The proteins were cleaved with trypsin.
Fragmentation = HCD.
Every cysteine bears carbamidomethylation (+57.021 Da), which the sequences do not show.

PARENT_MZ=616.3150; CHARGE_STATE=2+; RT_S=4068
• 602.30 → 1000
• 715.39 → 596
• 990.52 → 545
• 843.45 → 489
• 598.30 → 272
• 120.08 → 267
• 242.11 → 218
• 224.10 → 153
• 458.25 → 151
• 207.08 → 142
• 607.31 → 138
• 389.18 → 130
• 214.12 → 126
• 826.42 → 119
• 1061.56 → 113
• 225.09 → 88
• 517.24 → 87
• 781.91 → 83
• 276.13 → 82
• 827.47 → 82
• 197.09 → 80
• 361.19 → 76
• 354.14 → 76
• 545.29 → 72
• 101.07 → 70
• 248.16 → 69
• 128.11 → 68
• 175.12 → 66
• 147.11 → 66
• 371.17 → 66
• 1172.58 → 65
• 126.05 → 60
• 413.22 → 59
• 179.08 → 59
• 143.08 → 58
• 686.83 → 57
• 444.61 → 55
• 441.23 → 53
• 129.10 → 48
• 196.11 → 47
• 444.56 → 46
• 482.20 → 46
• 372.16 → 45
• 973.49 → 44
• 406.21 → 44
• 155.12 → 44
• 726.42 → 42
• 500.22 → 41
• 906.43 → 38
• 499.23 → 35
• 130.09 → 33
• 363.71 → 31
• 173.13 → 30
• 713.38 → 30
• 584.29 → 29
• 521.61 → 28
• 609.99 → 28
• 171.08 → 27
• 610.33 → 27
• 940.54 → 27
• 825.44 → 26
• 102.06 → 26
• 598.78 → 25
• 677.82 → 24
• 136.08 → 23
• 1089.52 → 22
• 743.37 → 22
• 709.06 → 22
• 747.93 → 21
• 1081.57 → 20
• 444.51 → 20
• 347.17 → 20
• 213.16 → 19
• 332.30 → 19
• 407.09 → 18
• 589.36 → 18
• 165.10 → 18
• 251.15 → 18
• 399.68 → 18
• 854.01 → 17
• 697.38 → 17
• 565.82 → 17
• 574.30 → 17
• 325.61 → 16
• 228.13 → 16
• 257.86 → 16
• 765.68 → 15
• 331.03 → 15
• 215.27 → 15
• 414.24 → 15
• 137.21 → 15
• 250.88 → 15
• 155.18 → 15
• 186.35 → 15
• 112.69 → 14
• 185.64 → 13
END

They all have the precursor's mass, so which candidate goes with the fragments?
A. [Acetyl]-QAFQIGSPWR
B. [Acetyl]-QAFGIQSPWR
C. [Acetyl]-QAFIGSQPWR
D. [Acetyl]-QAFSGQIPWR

A, which is [Acetyl]-QAFQIGSPWR. b and y ions matched: 11 for A, 9 for B, 8 for C and 8 for D.

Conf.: confident
Fragment assignments: 101.07 -> immonium Q, 120.08 -> immonium F, 143.08 -> a(1), 171.08 -> b(1), 175.12 -> y(1), 214.12 -> a(2), 224.10 -> b(2)-H2O, 225.09 -> b(2)-NH3, 242.11 -> b(2), 276.13 -> int(FQ), 347.17 -> int(AFQ), 361.19 -> a(3), 371.17 -> b(3)-H2O, 372.16 -> b(3)-NH3, 389.18 -> b(3), 413.22 -> y(7)-H2O++, 441.23 -> y(3)-NH3, 458.25 -> y(3), 499.23 -> b(4)-H2O, 500.22 -> b(4)-NH3, 517.24 -> b(4), 584.29 -> y(5)-H2O, 602.30 -> y(5), 607.31 -> precursor-H2O++, 697.38 -> y(6)-H2O, 715.39 -> y(6), 825.44 -> y(7)-H2O, 826.42 -> y(7)-NH3, 843.45 -> y(7), 973.49 -> y(8)-NH3, 990.52 -> y(8), 1061.56 -> y(9)